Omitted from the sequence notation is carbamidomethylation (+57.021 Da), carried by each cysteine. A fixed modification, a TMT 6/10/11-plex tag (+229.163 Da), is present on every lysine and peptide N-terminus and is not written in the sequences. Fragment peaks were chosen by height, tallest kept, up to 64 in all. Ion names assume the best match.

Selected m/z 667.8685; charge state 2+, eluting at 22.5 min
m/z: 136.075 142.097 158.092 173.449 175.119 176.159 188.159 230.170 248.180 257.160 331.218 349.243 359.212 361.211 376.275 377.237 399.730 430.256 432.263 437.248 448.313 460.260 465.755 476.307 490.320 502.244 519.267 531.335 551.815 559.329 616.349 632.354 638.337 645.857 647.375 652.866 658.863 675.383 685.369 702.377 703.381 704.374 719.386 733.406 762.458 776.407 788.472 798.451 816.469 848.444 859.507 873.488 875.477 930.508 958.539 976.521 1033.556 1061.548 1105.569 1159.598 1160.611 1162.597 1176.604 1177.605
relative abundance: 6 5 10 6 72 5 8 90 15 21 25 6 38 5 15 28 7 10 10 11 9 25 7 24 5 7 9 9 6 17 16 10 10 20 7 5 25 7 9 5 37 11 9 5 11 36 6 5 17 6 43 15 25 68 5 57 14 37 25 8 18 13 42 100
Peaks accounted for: 158.092 -> y1-NH3, 175.119 -> y1, 230.170 -> tag ion, 257.160 -> y2-NH3, 331.218 -> a1, 359.212 -> b1, 432.263 -> a2, 460.260 -> b2, 502.244 -> y5-NH3, 519.267 -> y5, 531.335 -> a3, 559.329 -> b3, 616.349 -> b4, 632.354 -> y6, 658.863 -> precursor-H2O++, 675.383 -> a5, 685.369 -> b5-H2O, 703.381 -> b5, 719.386 -> y7, 776.407 -> y8, 788.472 -> a6, 798.451 -> b6-H2O, 816.469 -> b6, 873.488 -> b7, 875.477 -> y9, 930.508 -> b8, 976.521 -> y10, 1033.556 -> a9, 1061.548 -> b9, 1160.611 -> b10
Leading candidate: ETVGSLGGMVR - very strong
Mods: only the fixed ones
Explained intensity: 60%

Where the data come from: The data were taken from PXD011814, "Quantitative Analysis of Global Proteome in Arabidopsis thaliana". The biological source of the sample is Arabidopsis thaliana. Sample conditions: material: seedling. Cleavage enzyme: trypsin. Tandem mass spectra were obtained on Q Exactive by means of HCD fragmentation.